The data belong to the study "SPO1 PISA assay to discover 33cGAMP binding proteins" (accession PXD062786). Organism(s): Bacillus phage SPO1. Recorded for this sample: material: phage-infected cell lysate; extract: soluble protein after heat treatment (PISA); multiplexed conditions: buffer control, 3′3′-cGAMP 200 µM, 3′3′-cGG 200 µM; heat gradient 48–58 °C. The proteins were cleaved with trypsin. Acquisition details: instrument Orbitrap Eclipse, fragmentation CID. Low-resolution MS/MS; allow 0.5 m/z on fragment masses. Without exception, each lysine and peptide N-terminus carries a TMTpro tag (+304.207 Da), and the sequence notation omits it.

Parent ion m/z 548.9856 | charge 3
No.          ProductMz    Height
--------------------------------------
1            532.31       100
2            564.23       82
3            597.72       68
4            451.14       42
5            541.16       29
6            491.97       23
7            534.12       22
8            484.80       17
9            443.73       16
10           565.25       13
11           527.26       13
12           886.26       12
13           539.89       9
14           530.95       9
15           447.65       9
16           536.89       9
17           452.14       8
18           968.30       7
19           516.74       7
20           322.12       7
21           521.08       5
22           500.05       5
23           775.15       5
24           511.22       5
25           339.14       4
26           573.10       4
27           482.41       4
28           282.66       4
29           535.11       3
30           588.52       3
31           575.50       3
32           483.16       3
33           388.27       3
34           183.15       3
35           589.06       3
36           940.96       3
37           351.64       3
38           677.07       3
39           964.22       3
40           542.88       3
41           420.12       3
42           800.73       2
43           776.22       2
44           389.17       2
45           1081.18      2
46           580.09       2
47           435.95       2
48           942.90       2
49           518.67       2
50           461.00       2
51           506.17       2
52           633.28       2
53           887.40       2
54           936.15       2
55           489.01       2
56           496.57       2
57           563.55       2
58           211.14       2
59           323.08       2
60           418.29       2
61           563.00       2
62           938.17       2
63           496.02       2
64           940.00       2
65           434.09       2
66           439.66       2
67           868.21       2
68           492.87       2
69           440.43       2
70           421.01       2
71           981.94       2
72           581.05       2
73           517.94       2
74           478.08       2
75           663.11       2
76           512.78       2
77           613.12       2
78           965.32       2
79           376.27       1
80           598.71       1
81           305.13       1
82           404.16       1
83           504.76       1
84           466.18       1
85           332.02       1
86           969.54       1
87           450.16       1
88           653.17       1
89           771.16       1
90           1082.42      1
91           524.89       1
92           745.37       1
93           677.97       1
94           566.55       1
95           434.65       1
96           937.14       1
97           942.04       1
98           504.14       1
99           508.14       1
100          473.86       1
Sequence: SFGENEILK
Chance of being right: 0.95
Mods: only the fixed ones | Mass error: -1.8 ppm | Matched intensity: 57%
Annotation: 282.66 [y(2)++]; 339.14 [y(3)++]; 420.12 [b(5)++]; 451.14 [y(1)]; 452.14 [y(1) isotope]; 484.80 [b(6)++]; 511.22 [a(2)]; 521.08 [b(2)-H2O]; 532.31 [b(7)-H2O++]; 541.16 [b(7)++]; 564.23 [y(2)]; 565.25 [y(2) isotope]; 597.72 [b(8)++]; 968.30 [b(6)]